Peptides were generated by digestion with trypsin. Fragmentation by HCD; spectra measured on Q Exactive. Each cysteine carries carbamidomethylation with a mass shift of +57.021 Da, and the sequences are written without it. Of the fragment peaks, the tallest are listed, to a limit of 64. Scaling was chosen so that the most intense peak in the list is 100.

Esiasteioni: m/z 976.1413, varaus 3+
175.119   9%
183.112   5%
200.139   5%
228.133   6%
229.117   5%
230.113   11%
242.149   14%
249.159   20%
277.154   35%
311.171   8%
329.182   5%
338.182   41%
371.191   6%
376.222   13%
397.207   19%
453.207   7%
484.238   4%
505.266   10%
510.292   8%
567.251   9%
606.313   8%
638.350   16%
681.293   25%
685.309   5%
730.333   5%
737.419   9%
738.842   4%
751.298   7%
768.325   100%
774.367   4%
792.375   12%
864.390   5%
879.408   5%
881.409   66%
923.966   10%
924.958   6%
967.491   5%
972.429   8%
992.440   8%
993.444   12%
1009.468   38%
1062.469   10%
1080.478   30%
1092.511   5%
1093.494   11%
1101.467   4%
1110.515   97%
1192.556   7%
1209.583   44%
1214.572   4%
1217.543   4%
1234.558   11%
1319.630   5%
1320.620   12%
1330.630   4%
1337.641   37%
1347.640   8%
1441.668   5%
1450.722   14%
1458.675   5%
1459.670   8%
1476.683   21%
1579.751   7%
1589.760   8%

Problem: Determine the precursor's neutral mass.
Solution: By the relation M = (m/z − 1.00728) × 3, M is 2925.402 Da.

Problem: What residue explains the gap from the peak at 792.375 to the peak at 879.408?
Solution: The residue mass of serine (S) is 87.032, which matches the gap of 87.033.

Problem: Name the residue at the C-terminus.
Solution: Arginine, symbol R.

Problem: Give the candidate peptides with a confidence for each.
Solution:
- YLVETGESNSPGLEIQVTQLSNNDYR [99%]

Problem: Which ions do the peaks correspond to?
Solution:
y1	175.119
y2	338.182
y3	453.207
y4	567.251
y5	681.293
y6	768.325
y7	881.409
y8	1009.468
y9	1110.515
y10	1209.583
y11	1337.641
y12	1450.722
y16++	923.966
y17++	967.491
b2	277.154
b3	376.222
b4	505.266
b5	606.313
b7	792.375
b8	879.408
b9	993.444
b10	1080.478
b12	1234.558
b13	1347.640
b14	1476.683
b15	1589.760
y6-NH3	751.298
y7-NH3	864.390
y8-NH3	992.440
y9-H2O	1092.511
y9-NH3	1093.494
y10-NH3	1192.556
y11-H2O	1319.630
y11-NH3	1320.620
b7-H2O	774.367
b10-H2O	1062.469
b14-H2O	1458.675
a2	249.159
internal QV-CO	200.139
internal QV	228.133
internal VE	229.117
internal TQ	230.113
internal IQ	242.149
internal QVT-H2O	311.171
internal QVT	329.182
internal EIQ	371.191
internal PGLE	397.207
internal PGLEI	510.292
internal PGLEIQ	638.350
b14-H2O 13C	1459.670